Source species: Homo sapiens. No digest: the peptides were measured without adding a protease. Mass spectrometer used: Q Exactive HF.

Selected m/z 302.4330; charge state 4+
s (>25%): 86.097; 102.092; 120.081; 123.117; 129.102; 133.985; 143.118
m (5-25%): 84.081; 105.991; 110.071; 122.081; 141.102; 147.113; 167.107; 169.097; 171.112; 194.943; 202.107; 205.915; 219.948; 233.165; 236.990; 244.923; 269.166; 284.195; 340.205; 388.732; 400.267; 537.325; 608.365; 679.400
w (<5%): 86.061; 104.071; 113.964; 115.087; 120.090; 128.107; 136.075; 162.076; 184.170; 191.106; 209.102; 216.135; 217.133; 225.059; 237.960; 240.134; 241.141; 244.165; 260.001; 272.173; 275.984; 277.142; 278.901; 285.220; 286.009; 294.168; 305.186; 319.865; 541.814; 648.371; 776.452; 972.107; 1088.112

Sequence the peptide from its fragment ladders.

A precursor at m/z 302.4330 with charge 4+ means a neutral mass of 1205.703 Da.

y series, C-terminal end first, starting from the mass of water plus a proton (19.018):
y1 147.113: +128.095 = K
y2 244.165: +97.052 = P
y3 400.267: +156.102 = R
y4 537.325: +137.058 = H
y5 608.365: +71.040 = A
y6 679.400: +71.035 = A
y7 776.452: +97.052 = P
MH+ exceeds the last y ion by 430.26, corresponding to residues not identified by this step

Starting from a proton (1.007), the b series reads from the N-terminus:
b2 171.112: +170.105 = a gap, perhaps A + V, or G + L/I
b3 284.195: +113.083 = L/I

The complement of y 776.452 lies 147.07 from b 284.195: F

Reading, N- to C-terminus: (170.105 Da)LFPAAHRPK (unresolved stretches are given as masses). Leu and Ile weigh the same, so both are written L.

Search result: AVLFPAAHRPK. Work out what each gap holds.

Gap 170.105 -> AV (170.106)
Calculated mass 1205.703 Da; observed 1205.703 Da.

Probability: 99%
Annotated peaks: imm K-NH3 (84.081), imm L/I (86.097), imm H (110.071), imm F (120.081), y1-H2O (129.102), a2 (143.118), y1 (147.113), b2 (171.112), int(PAA) (240.134), y2 (244.165), y4++ (269.166), b3 (284.195), y6++ (340.205), y7++ (388.732), y3 (400.267), y4 (537.325), y5 (608.365), y6 (679.400), y7 (776.452)